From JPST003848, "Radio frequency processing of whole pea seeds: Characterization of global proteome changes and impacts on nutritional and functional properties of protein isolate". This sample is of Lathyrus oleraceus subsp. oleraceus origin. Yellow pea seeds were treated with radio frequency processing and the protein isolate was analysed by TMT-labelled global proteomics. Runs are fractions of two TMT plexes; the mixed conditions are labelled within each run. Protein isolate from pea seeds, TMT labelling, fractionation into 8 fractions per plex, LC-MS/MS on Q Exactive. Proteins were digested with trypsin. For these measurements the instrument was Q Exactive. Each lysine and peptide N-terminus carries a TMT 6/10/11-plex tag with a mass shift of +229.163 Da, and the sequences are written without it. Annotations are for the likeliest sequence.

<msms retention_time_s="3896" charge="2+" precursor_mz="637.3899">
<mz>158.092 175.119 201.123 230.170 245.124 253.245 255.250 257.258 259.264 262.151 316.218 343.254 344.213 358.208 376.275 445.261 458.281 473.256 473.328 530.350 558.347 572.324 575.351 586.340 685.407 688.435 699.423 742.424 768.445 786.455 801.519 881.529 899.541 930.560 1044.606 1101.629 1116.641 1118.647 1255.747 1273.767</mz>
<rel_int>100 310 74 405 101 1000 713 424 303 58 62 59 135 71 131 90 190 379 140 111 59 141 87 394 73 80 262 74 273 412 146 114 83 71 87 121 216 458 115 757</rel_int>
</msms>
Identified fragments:
ion	m/z
y1+ +R	175.12
y2+ +S	262.15
y5+ +SLL	575.35
y6+ +I	688.44
y7+ +L	801.52
y8+ +E	930.56
b1+ +N	344.21
b2+ +E	473.26
b3+ +L	586.34
b4+ +I	699.42
b5+ +S	786.46
b6+ +L	899.54
y1-NH3+	158.09
y2-NH3+	245.12
y3-NH3+	358.21
b5-H2O+	768.45
b6-H2O+	881.53
a1+	316.22
a2+	445.26
a3+	558.35
prec+	1273.77
whole tag	230.17
First choice: NELISLLSR
Probability: 95%
Modified residues: only the fixed ones
Monoisotopic mass: 1272.7604 Da
Mass error: +3.8 ppm
Share of listed intensity explained: 50%
Backbone bonds with an ion: 8 of 8
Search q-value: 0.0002
Precursor neutral mass: 1272.765 Da